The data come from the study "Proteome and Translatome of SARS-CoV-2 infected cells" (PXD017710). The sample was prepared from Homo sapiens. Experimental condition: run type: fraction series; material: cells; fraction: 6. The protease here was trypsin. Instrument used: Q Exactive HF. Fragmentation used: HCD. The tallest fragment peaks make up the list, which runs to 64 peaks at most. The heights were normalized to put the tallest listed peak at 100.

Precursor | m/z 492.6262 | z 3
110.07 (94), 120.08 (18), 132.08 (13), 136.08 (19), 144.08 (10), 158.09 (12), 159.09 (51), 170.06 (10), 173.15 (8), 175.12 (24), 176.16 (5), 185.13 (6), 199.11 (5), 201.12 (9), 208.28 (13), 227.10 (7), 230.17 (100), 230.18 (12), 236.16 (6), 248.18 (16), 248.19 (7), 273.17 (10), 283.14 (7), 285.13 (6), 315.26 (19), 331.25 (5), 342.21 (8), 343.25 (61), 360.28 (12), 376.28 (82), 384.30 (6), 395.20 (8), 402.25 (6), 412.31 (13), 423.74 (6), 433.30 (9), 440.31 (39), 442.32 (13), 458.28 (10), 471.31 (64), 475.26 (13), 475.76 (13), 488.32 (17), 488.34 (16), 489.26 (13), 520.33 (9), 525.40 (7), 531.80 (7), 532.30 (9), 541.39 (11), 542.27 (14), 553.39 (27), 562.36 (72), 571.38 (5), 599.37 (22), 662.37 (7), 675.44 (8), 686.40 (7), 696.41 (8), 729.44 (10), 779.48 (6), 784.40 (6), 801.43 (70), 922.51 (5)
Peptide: (tmt)-LQQSDIWK(tmt)
Conf.: 99%
Competing matches: nothing close
Mods: a TMT 6/10/11-plex tag on the N-terminus and a TMT 6/10/11-plex tag on K8; Matched intensity: 48%; Bond coverage: 7 of 7; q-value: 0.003; Source protein: Heparan sulfate 2-O-sulfotransferase 1 (HS2ST1, Q7LGA3); Location: 304-311; Measured neutral mass: 1474.857 Da; Order not shown by the fragments: none
Fragment ions:
376.28  y1
562.36  y2
675.44  y3
343.25  b1
471.31  b2
599.37  b3
686.40  b4
801.43  b5
273.17  y2-NH3(2+)
784.40  b5-NH3
315.26  a1
571.38  a3
159.09  Imm-W
230.17  intact tag